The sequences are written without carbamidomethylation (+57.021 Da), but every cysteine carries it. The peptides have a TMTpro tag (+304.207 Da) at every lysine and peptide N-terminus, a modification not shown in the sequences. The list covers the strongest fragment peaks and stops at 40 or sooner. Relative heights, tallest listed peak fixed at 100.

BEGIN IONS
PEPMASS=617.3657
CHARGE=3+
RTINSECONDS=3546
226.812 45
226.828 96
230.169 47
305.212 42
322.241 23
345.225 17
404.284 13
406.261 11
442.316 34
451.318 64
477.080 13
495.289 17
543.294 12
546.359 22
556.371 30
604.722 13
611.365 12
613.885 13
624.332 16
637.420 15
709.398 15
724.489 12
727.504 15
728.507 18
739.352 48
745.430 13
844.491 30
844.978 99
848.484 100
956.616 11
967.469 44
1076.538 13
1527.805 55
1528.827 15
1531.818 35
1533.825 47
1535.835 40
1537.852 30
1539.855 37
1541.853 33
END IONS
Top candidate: W[+3.9949]EDLDKK (prob. 0.90)
Chemical formula: C65[13C]21H139N13[15N]6O24 | Precursor error: -0.8 ppm | Intensity explained: 25% | From protein: Molybdopterin oxidoreductase, iron-sulfur binding subunit (hmoA, Q6MML9) | Taxon: Bdellovibrio bacteriovorus | Precursor neutral mass: 1849.075 Da | Order not fixed by the main ion series: L4-D5
Peak identities:
451.318 → y1
739.352 → b3
967.469 → b5
305.212 → tag ion
442.316 → y2(2+)
556.371 → y4(2+)
495.289 → b1
624.332 → b2
613.885 → y5(2+)
611.365 → p-H2O(3+)

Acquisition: Protease: trypsin. The instrument was Orbitrap Fusion Lumos.